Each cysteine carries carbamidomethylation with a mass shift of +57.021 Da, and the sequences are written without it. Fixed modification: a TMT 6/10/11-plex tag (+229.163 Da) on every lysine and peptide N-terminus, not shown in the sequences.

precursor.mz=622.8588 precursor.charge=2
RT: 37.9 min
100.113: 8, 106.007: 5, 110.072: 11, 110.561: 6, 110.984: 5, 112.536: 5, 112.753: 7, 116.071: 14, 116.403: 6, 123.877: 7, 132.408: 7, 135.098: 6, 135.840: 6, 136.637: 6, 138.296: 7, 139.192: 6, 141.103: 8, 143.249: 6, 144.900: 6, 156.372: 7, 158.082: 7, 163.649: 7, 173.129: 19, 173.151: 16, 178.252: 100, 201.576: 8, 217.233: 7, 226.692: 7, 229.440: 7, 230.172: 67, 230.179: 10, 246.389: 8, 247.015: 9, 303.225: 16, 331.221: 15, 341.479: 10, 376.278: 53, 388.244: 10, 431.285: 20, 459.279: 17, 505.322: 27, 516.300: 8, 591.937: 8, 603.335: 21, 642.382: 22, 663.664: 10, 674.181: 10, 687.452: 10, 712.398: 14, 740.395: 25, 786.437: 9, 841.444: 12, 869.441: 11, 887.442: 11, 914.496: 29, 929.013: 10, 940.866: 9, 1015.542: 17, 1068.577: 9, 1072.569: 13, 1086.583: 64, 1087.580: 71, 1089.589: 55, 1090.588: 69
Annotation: Imm-H at 110.072; intact tag at 230.172; a1 at 303.225; b1 at 331.221; y1 at 376.278; b2 at 388.244; a3 at 431.285; b3 at 459.279; y2 at 505.322; b4 at 516.300; b5 at 603.335; y3 at 642.382; a6 at 712.398; b6 at 740.395; y5 at 786.437; a7 at 841.444; b7 at 869.441; y7 at 914.496
Call: TGAGSHEK (near certain)
Formula: C47[13C]8H91N13[15N]2O17
Error: +8.4 ppm
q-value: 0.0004
Source protein: Cytochrome c-type biogenesis protein CcsB (Dhaf_3357, B8G2M5)
Residues: 165-172
Neutral mass: 1243.703 Da

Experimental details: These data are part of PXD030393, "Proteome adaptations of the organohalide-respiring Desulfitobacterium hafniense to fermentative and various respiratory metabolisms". The sample originates from Desulfitobacterium hafniense DCB-2. Conditions of this sample: strain: DCB-2; material: cells; extract: OFF-Gel peptide fraction; fraction: 09. Protease for the digest: trypsin. The mass spectrometer used was Orbitrap Fusion Lumos, with HCD as the fragmentation method.